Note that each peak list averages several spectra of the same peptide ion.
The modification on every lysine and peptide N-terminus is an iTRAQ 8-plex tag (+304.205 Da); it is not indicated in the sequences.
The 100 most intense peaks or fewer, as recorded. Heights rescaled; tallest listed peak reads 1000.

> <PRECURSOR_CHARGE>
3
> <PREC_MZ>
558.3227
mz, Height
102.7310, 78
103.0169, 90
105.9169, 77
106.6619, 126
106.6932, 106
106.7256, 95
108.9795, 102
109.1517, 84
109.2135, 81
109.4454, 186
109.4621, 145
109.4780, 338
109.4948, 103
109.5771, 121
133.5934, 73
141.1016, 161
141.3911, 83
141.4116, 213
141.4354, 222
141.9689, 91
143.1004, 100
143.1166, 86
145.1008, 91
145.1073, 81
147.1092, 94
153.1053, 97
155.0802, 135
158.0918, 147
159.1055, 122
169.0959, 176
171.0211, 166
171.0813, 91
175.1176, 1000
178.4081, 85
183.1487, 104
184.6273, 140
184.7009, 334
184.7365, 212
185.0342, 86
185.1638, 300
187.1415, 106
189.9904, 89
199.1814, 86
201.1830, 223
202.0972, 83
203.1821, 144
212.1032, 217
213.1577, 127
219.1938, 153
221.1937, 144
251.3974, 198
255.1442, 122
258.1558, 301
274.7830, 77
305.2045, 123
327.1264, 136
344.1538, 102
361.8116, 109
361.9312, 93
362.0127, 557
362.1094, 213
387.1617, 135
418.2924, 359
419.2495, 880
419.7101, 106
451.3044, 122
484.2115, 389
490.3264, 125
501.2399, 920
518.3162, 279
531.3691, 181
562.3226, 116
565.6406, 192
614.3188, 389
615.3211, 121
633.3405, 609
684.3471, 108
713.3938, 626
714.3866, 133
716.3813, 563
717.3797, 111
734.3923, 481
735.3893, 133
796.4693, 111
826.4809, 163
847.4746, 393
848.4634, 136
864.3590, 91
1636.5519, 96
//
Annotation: 175.1176 y1, 501.2399 y4, 614.3188 y5, 713.3938 y6, 826.4809 y7, 419.2495 b1, 518.3162 b2, 633.3405 b3, 734.3923 b4, 847.4746 b5, 158.0918 y1-NH3, 387.1617 y3-NH3, 484.2115 y4-NH3, 716.3813 b4-H2O, 490.3264 a2, 185.1638 internal IV-CO, 212.1032 internal PN, 213.1577 internal IV, 327.1264 internal PND, 305.2045 cleaved tag, 615.3211 y5 M+1, 714.3866 y6 M+1, 717.3797 b4-H2O M+1, 735.3893 b4 M+1
Sequences that fit:
  NVDTLIVIPNDR [confident, 99%]
PTMs: only the fixed ones | Calculated monoisotopic mass: 1671.9462 Da | Bonds covered: 9 of 11 | From protein: Cell division protein FtsZ homolog 1, chloroplastic (FTSZ1, Q42545) | Location: 219-230

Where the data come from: The origin of the sample is Arabidopsis thaliana. Note that fragmentation was by HCD.